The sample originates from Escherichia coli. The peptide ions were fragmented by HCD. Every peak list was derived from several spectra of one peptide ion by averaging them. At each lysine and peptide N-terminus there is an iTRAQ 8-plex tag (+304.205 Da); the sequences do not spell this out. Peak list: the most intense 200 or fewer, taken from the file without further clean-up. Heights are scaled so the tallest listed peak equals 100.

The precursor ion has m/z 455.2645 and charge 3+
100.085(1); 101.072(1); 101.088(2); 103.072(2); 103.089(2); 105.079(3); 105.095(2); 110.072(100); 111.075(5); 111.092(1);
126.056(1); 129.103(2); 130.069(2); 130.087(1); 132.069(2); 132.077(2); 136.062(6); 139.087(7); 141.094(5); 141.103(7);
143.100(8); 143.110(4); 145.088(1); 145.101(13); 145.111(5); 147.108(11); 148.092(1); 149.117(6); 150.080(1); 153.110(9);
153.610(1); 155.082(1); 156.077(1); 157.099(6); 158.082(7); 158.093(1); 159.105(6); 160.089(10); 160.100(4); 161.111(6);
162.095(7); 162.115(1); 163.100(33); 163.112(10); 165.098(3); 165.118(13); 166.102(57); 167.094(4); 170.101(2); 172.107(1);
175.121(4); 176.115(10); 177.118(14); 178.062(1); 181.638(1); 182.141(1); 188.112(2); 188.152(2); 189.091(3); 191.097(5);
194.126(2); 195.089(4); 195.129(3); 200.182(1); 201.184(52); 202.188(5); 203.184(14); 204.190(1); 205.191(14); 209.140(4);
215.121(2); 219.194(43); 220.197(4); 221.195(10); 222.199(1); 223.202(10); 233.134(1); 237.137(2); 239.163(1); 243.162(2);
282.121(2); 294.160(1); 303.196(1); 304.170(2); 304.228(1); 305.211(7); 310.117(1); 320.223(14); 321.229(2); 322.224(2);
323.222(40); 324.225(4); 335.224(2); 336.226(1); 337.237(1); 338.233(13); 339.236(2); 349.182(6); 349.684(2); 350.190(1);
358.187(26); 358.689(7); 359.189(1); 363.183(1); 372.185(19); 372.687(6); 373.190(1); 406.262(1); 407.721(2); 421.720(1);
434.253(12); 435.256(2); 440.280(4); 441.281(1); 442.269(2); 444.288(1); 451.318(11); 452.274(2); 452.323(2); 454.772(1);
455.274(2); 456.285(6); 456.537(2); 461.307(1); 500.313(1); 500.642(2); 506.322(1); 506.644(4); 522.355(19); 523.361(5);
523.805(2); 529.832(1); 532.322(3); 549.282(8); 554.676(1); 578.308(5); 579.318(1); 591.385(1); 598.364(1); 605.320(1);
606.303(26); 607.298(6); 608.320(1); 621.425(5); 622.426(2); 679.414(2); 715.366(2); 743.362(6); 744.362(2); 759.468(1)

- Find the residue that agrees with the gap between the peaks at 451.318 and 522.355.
  The step is 71.037; alanine (A) has residue mass 71.037 and matches it.

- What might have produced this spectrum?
  EN[Deamidated]GHVAK
Estimated confidence: 99%

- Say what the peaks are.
  y1+ +K 451.32 | y2+ +A 522.36 | y3+ +V 621.43 | b1+ +E 434.25 | b2+ +N[Deamidated] 549.28 | b3+ +G 606.30 | b4+ +H 743.36 | b4++ 372.19 | b5++ +V 421.72 | b4-H2O++ 363.18 | a1+ 406.26 | a3+ 578.31 | a4+ 715.37 | internal GHV 294.16 | internal N[Deamidated]GH 310.12 | Imm-H 110.07 | tag ion 305.21 | Imm-H iso1 111.08 | b4++ iso1 372.69 | b4++ iso2 373.19 | b1+ iso1 435.26 | y1+ iso1 452.32 | y2+ iso1 523.36 | a3+ iso1 579.32 | b3+ iso1 607.30 | y3+ iso1 622.43 | b4+ iso1 744.36

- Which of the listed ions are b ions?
  b1, b2, b3, b4 and b5.

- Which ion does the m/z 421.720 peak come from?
  Assignment for m/z 421.720: b5++, i.e. the first 5 residues (ENGHV), charge 2+.

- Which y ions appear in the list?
  y1, y2 and y3.